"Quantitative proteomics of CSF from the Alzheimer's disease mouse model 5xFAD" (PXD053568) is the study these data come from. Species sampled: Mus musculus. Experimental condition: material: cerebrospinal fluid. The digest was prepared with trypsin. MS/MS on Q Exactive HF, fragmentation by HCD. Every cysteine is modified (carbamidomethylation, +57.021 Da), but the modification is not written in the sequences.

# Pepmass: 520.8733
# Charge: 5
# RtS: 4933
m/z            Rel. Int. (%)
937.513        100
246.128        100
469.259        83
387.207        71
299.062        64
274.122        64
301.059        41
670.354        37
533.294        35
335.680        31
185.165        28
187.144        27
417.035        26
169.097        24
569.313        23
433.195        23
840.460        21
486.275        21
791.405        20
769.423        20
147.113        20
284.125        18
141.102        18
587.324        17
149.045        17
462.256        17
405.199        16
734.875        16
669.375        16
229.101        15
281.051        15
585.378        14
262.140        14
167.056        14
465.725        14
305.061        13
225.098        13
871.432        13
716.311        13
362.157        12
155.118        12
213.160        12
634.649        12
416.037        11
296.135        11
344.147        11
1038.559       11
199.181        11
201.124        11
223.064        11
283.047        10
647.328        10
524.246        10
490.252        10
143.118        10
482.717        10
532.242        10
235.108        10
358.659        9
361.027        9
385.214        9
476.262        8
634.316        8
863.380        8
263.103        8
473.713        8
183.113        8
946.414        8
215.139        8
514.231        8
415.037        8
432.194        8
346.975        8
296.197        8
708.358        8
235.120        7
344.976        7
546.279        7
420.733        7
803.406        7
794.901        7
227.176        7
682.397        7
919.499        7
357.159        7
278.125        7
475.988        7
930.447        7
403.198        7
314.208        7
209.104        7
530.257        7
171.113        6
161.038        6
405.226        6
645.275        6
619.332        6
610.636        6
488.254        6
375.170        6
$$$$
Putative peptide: CLLVTLASHHPADFTPAVHASLDK
Assignment confidence: 99%
Not ruled out: none found
Elemental formula: C116H182N32O34S | Calculated monoisotopic mass: 2599.3217 Da | Precursor mass error: +3.2 ppm | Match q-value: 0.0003
What each peak is:
y(9) 937.513
a(2) 246.128
y(9)^2 469.259
b(3) 387.207
b(2) 274.122
y(6) 670.354
y(5) 533.294
y(6)^2 335.680
internal-LV-28 185.165
internal-TL-28 187.144
internal-PA 169.097
b(5)-18 569.313
internal-ASHH 433.195
y(8) 840.460
b(4) 486.275
y(7) 769.423
y(1) 147.113
internal-PAD 284.125
internal-PA-28 141.102
b(5) 587.324
y(4) 462.256
y(14)^2 734.875
y(2) 262.140
internal-SH 225.098
internal-SHH 362.157
internal-LV 213.160
y(18)^3 M+1 634.649
internal-ASH 296.135
internal-SHH-18 344.147
y(10) 1038.559
internal-LL-28 199.181
internal-VT 201.124
y(14)^3 490.252
internal-AV-28 143.118
internal-PADFT 532.242
internal-DF-28 235.108
y(7)^2 385.214
internal-PAVHA 476.262
y(18)^3 634.316
internal-DF 263.103
internal-VT-18 183.113
internal-TL 215.139
internal-LVT-18 296.197
b(13)^2 708.358
internal-HP 235.120
y(8)^2 420.733
y(15)^2 803.406
internal-LL 227.176
b(6)-18 682.397
y(9)-18 919.499
internal-ASH-18 278.125
internal-LVT 314.208
internal-HA 209.104
internal-AV 171.113
internal-PAVH 405.226
y(17)^3 610.636